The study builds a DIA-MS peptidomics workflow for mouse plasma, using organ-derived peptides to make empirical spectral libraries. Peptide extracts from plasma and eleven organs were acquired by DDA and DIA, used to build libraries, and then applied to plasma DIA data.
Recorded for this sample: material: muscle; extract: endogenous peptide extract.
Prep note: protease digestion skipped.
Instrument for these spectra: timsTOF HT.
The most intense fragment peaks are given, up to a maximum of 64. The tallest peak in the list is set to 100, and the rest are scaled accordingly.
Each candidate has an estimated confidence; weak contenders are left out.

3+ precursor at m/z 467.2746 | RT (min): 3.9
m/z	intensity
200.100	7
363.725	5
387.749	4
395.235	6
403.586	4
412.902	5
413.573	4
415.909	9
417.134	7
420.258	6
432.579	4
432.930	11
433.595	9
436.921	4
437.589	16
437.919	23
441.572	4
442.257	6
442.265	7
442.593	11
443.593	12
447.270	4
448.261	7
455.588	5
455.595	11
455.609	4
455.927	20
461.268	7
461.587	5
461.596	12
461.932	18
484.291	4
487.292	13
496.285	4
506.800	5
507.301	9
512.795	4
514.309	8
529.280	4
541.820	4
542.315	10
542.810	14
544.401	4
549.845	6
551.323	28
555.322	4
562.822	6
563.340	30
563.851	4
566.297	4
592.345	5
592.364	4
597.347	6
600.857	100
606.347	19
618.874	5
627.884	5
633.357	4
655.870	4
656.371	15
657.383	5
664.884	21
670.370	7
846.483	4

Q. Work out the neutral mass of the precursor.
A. Subtract 1.00728 from the m/z and multiply the result by 3: 1398.802 Da.

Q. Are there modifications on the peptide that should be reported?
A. No.

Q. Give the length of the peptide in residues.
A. 12 amino acid residues.

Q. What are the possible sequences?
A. AQVQKKRDKELG
ID confidence: 99%

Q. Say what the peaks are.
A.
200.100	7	b2
363.725	5	?
387.749	4	?
395.235	6	?
403.586	4	?
412.902	5	?
413.573	4	?
415.909	9	?
417.134	7	?
420.258	6	b7(2+)
432.579	4	?
432.930	11	?
433.595	9	?
436.921	4	?
437.589	16	?
437.919	23	?
441.572	4	?
442.257	6	?
442.265	7	?
442.593	11	?
443.593	12	y11(3+)
447.270	4	?
448.261	7	?
455.588	5	?
455.595	11	?
455.609	4	?
455.927	20	?
461.268	7	p-18(3+)
461.587	5	?
461.596	12	p-17(3+)
461.932	18	p-17(3+) isotope
484.291	4	?
487.292	13	y8(2+)
496.285	4	?
506.800	5	?
507.301	9	?
512.795	4	?
514.309	8	?
529.280	4	?
541.820	4	b9(2+)
542.315	10	y9-18(2+)
542.810	14	y9-17(2+)
544.401	4	?
549.845	6	?
551.323	28	y9(2+)
555.322	4	b5
562.822	6	?
563.340	30	?
563.851	4	?
566.297	4	?
592.345	5	y10-17(2+)
592.364	4	?
597.347	6	b10-18(2+)
600.857	100	y10(2+)
606.347	19	b10(2+)
618.874	5	?
627.884	5	?
633.357	4	?
655.870	4	y11-18(2+)
656.371	15	y11-17(2+)
657.383	5	?
664.884	21	y11(2+)
670.370	7	?
846.483	4	?